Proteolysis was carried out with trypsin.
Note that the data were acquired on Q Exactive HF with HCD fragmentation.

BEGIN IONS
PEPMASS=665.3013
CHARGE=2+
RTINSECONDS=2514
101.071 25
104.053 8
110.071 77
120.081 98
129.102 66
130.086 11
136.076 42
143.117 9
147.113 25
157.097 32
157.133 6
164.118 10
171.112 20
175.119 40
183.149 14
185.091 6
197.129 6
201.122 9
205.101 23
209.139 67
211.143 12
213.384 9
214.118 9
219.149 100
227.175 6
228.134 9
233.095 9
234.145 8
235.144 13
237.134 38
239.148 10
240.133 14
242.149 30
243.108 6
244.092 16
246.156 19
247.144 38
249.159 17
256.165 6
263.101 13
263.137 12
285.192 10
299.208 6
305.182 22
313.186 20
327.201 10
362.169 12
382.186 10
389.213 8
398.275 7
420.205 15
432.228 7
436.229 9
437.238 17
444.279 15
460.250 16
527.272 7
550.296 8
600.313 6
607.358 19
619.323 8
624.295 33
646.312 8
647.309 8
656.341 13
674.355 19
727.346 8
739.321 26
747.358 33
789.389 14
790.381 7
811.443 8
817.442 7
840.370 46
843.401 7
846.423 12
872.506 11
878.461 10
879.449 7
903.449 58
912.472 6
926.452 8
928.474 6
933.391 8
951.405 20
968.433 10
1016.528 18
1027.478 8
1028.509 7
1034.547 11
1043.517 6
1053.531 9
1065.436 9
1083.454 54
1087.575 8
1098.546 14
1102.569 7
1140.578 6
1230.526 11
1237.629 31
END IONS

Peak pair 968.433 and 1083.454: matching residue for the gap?
The residue mass of aspartate (D) is 115.027, which matches the gap of 115.021.

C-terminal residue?
K, that is, lysine.

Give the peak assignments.
y(1) +K 147.113, y(3) +SA 305.182, y(4) +D 420.205, y(6) +GF 624.295, y(7) +D 739.321, y(8) +T 840.370, y(9) +Q 968.433, y(10) +D 1083.454, y(11) +F 1230.526, b(2) +VF 247.144, b(3) +D 362.169, y(1)-H2O 129.102, y(1)-NH3 130.086, y(2)-NH3 201.122, y(9)-NH3 951.405, y(10)-H2O 1065.436, a(2) 219.149, imm(Q) 101.071, imm(F) 120.081

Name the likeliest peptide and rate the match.
- VFDQTDGFDSAK, 0.99

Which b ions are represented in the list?
b2 and b3.

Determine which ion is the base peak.
It is a(2) at m/z 219.149: the first 2 residues (VF), charge 1+, minus CO.

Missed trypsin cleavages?
Missed sites: 0.

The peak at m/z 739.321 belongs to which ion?
The ion y(7) gives the peak at m/z 739.321; it corresponds to the last 7 residues (DGFDSAK), charge 1+.